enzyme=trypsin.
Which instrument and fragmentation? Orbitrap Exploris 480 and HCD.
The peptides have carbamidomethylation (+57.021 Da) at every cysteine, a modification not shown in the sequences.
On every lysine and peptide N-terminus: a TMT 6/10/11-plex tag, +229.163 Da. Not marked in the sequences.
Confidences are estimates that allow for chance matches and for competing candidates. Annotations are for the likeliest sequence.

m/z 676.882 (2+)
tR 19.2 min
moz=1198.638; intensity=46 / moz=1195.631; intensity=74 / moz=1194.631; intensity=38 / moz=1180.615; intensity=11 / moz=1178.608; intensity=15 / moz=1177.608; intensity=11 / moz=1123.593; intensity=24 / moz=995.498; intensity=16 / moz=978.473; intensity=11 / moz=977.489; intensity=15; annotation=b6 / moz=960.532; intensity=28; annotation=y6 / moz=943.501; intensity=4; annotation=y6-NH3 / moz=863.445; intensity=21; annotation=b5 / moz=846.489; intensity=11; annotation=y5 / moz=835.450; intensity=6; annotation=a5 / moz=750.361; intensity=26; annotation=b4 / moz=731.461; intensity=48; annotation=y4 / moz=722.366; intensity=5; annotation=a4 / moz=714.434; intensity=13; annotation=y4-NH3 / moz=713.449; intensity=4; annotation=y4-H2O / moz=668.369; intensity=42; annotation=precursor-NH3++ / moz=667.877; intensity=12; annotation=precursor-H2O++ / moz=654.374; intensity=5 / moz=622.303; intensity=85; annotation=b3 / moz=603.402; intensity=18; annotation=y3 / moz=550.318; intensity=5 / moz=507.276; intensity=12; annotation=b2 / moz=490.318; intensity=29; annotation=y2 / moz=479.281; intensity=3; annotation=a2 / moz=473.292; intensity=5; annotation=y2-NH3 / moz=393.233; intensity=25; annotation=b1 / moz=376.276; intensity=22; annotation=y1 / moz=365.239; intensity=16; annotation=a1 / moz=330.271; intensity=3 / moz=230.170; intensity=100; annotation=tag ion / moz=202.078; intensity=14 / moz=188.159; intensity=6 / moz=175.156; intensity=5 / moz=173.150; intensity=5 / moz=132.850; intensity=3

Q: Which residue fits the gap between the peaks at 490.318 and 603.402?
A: Peak-to-peak difference 113.084; matches leucine or isoleucine (L/I), residue mass 113.084.

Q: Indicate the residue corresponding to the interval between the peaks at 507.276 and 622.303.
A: Difference 115.027, in line with aspartate (D) (residue mass 115.027).

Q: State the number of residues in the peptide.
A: Length: 7 residues.

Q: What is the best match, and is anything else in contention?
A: YNDQLNK (99%)

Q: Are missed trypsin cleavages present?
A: It has none.

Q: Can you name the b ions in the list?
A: b1, b2, b3, b4, b5 and b6.

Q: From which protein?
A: Gliding motility protein GldL (AOB46_15490, A0A0N0ZU45, Chryseobacterium indologenes), residues 155 to 161 (not unique: other genes encoding it, 1).